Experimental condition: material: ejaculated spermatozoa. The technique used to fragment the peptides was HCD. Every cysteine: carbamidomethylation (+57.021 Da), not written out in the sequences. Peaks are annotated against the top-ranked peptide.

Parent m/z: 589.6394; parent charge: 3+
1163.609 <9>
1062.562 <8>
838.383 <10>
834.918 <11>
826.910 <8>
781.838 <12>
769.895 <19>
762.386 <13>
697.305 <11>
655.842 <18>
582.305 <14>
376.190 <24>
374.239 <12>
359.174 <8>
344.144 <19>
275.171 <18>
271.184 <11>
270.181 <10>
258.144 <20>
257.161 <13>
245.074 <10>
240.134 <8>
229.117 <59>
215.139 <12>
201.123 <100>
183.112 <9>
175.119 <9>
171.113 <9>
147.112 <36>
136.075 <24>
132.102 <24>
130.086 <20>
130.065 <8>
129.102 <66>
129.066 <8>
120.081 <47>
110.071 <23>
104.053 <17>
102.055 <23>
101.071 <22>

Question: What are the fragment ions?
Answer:
* 101.07 = immonium Q
* 102.06 = immonium E
* 120.08 = immonium F
* 129.10 = y1-18
* 130.09 = y1-17
* 147.11 = y1
* 201.12 = a2
* 229.12 = b2
* 245.07 = internal ED
* 257.16 = y2-18
* 258.14 = y2-17
* 275.17 = y2
* 344.14 = b3
* 374.24 = y3
* 582.31 = y10^2
* 655.84 = y11^2
* 769.90 = y13^2
* 1062.56 = y9
* 1163.61 = y10

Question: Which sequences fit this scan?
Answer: VEDIFTSCKDVVVQK
Assignment confidence: 0.99

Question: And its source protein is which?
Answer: 26S proteasome non-ATPase regulatory subunit 2 (PSMD2, Q13200), residues 278 to 292.

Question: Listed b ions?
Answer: b2 and b3.